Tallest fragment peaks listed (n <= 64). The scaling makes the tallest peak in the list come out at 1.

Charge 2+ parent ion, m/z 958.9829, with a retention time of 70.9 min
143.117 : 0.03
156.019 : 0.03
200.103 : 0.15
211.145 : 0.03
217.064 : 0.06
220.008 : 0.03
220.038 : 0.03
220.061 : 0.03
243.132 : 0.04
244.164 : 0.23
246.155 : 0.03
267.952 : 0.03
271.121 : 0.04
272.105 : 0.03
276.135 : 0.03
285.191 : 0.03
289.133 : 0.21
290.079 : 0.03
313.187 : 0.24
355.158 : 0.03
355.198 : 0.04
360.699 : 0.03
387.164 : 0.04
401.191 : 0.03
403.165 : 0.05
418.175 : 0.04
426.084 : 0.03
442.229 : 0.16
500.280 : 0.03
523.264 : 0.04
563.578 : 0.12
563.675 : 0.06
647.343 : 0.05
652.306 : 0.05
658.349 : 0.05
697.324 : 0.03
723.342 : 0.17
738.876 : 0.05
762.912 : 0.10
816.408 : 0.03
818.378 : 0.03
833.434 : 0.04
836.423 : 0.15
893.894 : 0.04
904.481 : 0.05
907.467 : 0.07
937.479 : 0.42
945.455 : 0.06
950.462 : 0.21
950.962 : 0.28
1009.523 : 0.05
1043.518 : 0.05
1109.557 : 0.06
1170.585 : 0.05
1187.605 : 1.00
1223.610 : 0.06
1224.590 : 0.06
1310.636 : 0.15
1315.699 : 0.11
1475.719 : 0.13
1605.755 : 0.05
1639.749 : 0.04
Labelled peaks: 200.103 is b2, 243.132 is internal LE, 244.164 is y2, 276.135 is internal FQ, 285.191 is a3, 289.133 is internal C(+57.02)K, 290.079 is internal EC(+57.02), 313.187 is b3, 355.158 is internal PGEA, 355.198 is y3-NH3, 403.165 is internal LEC(+57.02), 418.175 is internal EC(+57.02)K, 442.229 is b4, 500.280 is y4, 647.343 is y5, 658.349 is y12^2, 904.481 is y8, 950.462 is p-NH3^2, 950.962 is p-NH3^2 13C, 1170.585 is y11-NH3, 1187.605 is y11, 1315.699 is y12, 1475.719 is y13
Proposed peptides:
#1 (+43.01)-GVLEC(+57.02)KPGEASVFQQPK	very high
Formula: C83H133N23O27S
Theoretical neutral mass: 1915.9462 Da
Share of listed intensity explained: 57%
Cleavages seen: 9 of 16
Source protein: Exocyst complex component 2 (EXOC2, Q96KP1)
Residues: 634-650
Neutral mass: 1915.951 Da

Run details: The sample originates from Homo sapiens. Experimental condition: strain: NB4; material: cells; medium: RPMI-1640; method: label-free nanoLC-MS/MS, Q Exactive, Top10 HCD. Digestion was done with trypsin. The technique used to fragment the peptides was HCD.